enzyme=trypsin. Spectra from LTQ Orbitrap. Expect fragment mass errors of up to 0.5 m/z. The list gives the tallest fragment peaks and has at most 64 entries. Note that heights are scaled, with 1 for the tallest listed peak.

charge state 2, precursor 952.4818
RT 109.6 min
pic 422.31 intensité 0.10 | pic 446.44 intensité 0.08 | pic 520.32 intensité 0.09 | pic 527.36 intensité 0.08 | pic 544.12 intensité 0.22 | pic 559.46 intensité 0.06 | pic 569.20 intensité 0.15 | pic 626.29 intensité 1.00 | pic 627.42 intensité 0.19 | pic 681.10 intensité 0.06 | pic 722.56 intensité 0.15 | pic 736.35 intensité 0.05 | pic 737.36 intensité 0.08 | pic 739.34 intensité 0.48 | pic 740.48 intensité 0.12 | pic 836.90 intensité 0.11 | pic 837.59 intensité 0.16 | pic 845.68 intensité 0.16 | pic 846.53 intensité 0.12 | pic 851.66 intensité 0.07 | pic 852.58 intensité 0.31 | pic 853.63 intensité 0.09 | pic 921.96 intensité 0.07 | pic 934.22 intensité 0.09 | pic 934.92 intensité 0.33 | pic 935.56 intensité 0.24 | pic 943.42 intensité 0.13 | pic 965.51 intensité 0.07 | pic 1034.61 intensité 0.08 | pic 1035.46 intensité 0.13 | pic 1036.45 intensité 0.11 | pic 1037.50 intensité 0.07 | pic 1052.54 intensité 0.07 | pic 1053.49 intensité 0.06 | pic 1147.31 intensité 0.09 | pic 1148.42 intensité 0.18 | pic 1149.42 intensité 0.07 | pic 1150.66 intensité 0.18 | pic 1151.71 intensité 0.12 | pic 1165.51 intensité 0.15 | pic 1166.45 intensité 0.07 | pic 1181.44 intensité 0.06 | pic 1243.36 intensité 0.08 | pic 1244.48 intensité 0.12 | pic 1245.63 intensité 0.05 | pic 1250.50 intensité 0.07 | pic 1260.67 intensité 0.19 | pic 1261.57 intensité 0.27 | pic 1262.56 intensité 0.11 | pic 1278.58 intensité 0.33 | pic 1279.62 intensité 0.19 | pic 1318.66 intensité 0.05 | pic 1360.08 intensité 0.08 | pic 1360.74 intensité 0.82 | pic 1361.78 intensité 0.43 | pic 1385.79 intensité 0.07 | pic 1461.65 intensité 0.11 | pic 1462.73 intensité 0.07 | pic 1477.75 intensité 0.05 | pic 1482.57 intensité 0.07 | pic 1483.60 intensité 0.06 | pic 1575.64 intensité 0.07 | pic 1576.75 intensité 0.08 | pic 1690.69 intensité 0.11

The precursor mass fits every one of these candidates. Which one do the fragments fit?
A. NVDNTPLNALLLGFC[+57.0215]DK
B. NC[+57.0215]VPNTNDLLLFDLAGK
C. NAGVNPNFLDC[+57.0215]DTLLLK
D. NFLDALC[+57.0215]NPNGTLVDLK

Candidate A.

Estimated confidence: 99%
Peak labels:
422.31: y3
527.36: b5-NH3
544.12: b5
569.20: y4
626.29: y5
627.42: y5 M+1
681.10: y12^2
736.35: b7-H2O
737.36: b7-NH3
739.34: y6
740.48: y6 M+1
852.58: y7
853.63: y7 M+1
943.42: p-H2O^2
965.51: y8
1034.61: b10-H2O
1035.46: b10-NH3
1052.54: b10
1053.49: b10 M+1
1150.66: y10
1151.71: y10 M+1
1165.51: b11
1166.45: b11 M+1
1260.67: b12-H2O
1261.57: b12-NH3
1262.56: b12-NH3 M+1
1278.58: b12
1279.62: b12 M+1
1318.66: b13-NH3
1360.74: y12
1361.78: y12 M+1
1461.65: y13
1462.73: y13 M+1
1482.57: b14
1483.60: b14 M+1
1575.64: y14
1576.75: y14 M+1
1690.69: y15